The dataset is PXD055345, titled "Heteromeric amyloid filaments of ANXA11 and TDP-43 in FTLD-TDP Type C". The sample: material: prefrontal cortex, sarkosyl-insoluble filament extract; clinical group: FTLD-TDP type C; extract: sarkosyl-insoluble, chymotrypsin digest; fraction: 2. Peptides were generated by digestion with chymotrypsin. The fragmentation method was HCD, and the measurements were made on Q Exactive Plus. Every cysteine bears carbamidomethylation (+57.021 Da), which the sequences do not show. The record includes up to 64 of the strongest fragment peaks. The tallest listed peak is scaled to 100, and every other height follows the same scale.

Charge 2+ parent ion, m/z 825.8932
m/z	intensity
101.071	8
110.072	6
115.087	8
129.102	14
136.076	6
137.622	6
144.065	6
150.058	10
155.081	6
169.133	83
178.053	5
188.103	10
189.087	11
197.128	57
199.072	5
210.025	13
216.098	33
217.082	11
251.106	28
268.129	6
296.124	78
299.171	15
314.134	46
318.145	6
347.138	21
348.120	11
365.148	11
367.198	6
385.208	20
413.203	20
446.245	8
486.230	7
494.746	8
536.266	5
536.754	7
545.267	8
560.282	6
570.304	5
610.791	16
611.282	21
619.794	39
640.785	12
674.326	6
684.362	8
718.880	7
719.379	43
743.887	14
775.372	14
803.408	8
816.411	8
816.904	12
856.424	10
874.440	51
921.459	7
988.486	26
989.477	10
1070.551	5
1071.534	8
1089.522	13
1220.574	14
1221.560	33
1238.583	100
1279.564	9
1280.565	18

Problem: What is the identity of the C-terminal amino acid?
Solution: Methionine [M].

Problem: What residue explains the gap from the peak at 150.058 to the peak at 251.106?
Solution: For a gap of 101.048, the match is threonine (T), with residue mass 101.048.

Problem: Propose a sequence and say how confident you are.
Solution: DTPVPGYKNNTVNTM
Assignment confidence: confident
Other candidates: none

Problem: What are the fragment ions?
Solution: imm Y = 136.076 | y1 = 150.058 | int(PG) = 155.081 | int(PV-CO) = 169.133 | int(NT-CO) = 188.103 | a2 = 189.087 | int(PV) = 197.128 | b2-H2O = 199.072 | int(NT) = 216.098 | b2 = 217.082 | y2 = 251.106 | b3-H2O = 296.124 | b3 = 314.134 | int(PGY) = 318.145 | y3-H2O = 347.138 | y3-NH3 = 348.120 | y3 = 365.148 | a4 = 385.208 | b4 = 413.203 | int(PGYKN) = 560.282 | y11-H2O(2+) = 610.791 | y11-NH3(2+) = 611.282 | y11(2+) = 619.794 | int(PGYKNN) = 674.326 | y11-H2O = 1220.574 | y11-NH3 = 1221.560 | y11 = 1238.583

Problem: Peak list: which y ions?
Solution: y1, y2, y3 and y11.

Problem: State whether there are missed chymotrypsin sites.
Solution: The chain stayed uncut after Y7, which makes 1.

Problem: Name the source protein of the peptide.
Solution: Glycogen phosphorylase, brain form (PYGB, P11216), residues 228 to 242.

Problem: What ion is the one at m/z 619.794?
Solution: For m/z 619.794, the assignment is y11(2+): the last 11 residues (PGYKNNTVNTM), charge 2+.